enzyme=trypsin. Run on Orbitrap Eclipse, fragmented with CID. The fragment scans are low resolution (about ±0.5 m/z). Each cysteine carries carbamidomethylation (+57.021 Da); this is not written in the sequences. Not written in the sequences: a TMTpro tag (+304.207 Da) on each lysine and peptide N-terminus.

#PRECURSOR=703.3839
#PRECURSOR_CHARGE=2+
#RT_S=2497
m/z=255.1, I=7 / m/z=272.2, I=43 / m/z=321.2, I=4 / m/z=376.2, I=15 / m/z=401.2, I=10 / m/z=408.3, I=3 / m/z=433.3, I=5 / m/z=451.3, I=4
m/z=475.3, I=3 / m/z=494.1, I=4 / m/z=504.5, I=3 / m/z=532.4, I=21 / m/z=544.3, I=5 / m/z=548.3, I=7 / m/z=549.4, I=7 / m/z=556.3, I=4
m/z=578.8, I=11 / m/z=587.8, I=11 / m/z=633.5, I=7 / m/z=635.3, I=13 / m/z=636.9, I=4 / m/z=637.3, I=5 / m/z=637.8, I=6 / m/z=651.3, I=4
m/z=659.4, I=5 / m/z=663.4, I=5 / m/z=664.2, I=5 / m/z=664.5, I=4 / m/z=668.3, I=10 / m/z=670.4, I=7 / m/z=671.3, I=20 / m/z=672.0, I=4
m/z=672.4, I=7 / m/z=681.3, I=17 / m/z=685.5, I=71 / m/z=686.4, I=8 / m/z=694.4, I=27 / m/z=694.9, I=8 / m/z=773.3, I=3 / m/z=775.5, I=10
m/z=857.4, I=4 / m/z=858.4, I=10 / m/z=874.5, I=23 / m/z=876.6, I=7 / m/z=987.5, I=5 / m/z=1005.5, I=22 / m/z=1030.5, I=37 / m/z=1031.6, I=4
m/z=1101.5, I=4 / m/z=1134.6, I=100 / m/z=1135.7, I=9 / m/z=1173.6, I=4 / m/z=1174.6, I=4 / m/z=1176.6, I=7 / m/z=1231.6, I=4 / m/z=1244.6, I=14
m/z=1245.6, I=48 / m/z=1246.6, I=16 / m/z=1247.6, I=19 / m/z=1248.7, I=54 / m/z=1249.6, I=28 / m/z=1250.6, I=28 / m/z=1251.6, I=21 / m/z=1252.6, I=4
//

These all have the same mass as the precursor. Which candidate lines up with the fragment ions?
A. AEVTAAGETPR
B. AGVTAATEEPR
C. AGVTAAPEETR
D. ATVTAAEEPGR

Answer: B (AGVTAATEEPR).

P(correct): 99%
Explained peaks:
255.1 → y2-NH3
272.2 → y2
376.2 → b1
401.2 → y3
433.3 → b2
504.5 → a3
532.4 → b3
633.5 → b4
694.4 → precursor-H2O^2
775.5 → b6
857.4 → y8-NH3
874.5 → y8
876.6 → b7
987.5 → b8-H2O
1005.5 → b8
1030.5 → y10
1031.6 → y10+i
1134.6 → b9
1135.7 → b9+i
1231.6 → b10